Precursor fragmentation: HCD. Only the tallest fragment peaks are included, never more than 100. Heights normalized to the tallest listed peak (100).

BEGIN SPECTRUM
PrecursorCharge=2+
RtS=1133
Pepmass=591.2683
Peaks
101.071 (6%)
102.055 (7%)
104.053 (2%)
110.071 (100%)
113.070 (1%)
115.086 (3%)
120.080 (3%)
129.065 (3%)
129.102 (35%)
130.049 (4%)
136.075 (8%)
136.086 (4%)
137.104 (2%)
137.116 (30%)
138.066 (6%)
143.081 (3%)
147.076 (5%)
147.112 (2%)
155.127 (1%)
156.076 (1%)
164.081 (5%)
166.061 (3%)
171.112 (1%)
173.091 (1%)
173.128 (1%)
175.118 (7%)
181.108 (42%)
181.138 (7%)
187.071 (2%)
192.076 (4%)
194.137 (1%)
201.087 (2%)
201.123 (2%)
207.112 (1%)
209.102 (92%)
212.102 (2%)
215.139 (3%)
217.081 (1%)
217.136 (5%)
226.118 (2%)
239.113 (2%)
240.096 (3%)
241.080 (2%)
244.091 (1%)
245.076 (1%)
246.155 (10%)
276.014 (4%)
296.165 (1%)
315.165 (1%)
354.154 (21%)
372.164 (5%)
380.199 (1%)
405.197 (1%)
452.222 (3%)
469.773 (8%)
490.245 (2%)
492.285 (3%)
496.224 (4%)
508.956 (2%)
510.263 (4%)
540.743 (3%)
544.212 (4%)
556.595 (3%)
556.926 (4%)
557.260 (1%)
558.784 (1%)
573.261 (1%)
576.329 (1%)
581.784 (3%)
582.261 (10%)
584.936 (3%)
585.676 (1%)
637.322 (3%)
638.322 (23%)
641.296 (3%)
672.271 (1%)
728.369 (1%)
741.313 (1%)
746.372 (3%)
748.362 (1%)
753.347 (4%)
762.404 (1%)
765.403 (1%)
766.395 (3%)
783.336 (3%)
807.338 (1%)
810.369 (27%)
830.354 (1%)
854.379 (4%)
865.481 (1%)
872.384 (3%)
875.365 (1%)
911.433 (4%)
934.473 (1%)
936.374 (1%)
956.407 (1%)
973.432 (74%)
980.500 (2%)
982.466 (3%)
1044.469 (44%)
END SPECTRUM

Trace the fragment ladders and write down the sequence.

The precursor sits at m/z 591.2683 with charge 2+, so the neutral mass is 1180.522 Da.

y-ion series, C-terminus onward, starting at 19.018 (water plus a proton):
y 510.263: +491.245 = a stretch that the mass alone does not identify
y 638.322: +128.059 = Q
y 753.347: +115.025 = D
y 810.369: +57.022 = G
y 973.432: +163.063 = Y
y 1044.469: +71.037 = A
Spacing between the final y ion and MH+: 137.06 = H

b series (read from the N-terminus; start 1.007, a proton):
b2 209.102: +208.095 = possibly A + H
b3 372.164: +163.062 = Y
b5 544.212: +172.048 = possibly D + G
b6 672.271: +128.059 = Q
Difference between MH+ less water and the last b ion: 491.25 = a stretch that the mass alone does not identify

Sequence with mass gaps: HAYGDQ[gap 491.245].

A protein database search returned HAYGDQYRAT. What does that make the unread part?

YRAT weighs 491.249, for the gap of 491.245.
Whole peptide: calculated 1180.526 Da, measured 1180.522.

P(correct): 0.99
Annotated peaks:
imm. Q: 101.071
y1-H2O: 102.055
imm. H: 110.071
imm. Y: 136.075
y2-H2O: 173.091
a2: 181.108
b2: 209.102
internal DQ: 244.091
b3-H2O: 354.154
b3: 372.164
b8^2: 496.224
y4: 510.263
b5: 544.212
p-H2O^2: 582.261
y5: 638.322
b6: 672.271
y6: 753.347
y7: 810.369
y8-NH3: 956.407
y8: 973.432
y9: 1044.469